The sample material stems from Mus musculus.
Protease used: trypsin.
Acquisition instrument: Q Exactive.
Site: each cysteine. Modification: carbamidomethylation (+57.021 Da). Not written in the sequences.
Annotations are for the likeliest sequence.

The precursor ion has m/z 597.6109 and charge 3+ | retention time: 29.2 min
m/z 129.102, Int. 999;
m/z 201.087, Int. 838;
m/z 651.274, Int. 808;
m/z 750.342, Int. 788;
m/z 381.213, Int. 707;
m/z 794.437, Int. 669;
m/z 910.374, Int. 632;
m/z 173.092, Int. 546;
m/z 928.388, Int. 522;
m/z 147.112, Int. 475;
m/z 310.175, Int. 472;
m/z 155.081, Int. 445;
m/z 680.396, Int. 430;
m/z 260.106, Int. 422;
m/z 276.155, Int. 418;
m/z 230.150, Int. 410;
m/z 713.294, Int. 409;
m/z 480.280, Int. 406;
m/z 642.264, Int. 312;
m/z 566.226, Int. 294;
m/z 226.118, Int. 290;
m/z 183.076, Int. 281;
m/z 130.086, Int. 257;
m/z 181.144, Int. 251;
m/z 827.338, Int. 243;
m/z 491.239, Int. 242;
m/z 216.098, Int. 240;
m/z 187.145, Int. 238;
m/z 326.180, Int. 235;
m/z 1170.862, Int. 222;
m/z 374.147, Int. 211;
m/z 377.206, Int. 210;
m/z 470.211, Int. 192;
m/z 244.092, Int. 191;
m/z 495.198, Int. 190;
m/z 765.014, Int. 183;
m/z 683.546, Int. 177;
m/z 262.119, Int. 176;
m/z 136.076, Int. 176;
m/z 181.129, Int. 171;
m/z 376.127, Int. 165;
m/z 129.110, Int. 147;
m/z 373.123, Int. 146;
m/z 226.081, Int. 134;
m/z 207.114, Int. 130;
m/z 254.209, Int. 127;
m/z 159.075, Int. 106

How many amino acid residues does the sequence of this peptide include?
Length: 16 residues.

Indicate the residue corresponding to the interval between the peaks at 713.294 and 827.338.
Between the peaks lies a gap of 114.044, matching asparagine (N), for which the residue mass is 114.043.

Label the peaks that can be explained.
244.092 int. GDA
262.119 b2
276.155 y2
374.147 int. VCN
376.127 int. CNT
377.206 y3
470.211 b4
491.239 y4
642.264 b6
651.274 y5
713.294 b7
750.342 y6
827.338 b8
910.374 b9-H2O
928.388 b9

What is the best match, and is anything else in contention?
- FNAHGDANTIVCNTKE (confidence 99%)

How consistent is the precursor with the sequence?
Compared with the calculated m/z (597.6091), the error amounts to +3.1 ppm.

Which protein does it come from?
Galectin-1 (Lgals1, P16045), residues 50 to 65.

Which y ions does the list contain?
y2, y3, y4, y5 and y6.